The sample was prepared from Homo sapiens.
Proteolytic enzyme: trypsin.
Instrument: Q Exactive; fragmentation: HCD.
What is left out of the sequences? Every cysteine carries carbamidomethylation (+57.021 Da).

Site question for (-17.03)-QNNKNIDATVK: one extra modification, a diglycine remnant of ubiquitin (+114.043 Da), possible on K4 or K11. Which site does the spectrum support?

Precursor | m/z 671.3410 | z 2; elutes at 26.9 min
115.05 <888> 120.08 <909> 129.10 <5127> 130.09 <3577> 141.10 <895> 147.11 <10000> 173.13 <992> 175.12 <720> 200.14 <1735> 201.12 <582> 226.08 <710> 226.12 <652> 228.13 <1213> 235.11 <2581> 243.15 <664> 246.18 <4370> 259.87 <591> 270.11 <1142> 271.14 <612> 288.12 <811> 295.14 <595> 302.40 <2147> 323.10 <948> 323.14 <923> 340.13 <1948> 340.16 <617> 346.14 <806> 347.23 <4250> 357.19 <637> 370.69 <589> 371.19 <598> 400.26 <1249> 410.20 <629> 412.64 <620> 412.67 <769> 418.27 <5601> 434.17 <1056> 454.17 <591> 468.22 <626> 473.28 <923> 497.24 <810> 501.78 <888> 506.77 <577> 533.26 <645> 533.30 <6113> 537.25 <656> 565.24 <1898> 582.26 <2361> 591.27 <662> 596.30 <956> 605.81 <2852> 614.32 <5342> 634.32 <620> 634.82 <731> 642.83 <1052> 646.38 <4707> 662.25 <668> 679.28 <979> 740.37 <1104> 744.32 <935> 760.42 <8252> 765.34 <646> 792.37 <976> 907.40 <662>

y1 at 147.11, y4 at 418.27 and y5 at 533.30 can be explained by K4 but not by K11. Answer: K4 ((-17.03)-QNNK(+114.04)NIDATVK).

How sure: 99%
Fragment assignments: y1 147.11, y7 760.42, y5 533.30, y4 418.27, y1-H2O 129.10, y6 646.38, y2 246.18, y3 347.23, y1-NH3 130.09, b4 582.26, b3 340.13, b4-NH3 565.24, int(NI-CO) 200.14, y4-H2O 400.26, int(NI) 228.13, int(DAT-H2O) 270.11, int(TV-CO) 173.13, b5-NH3 679.28, b6-NH3 792.37, b3-NH3 323.10, y8++ 501.78, int(DAT) 288.12, b2 226.08, b7-NH3 907.40, int(NK(+114.04)) 357.19, int(TV) 201.12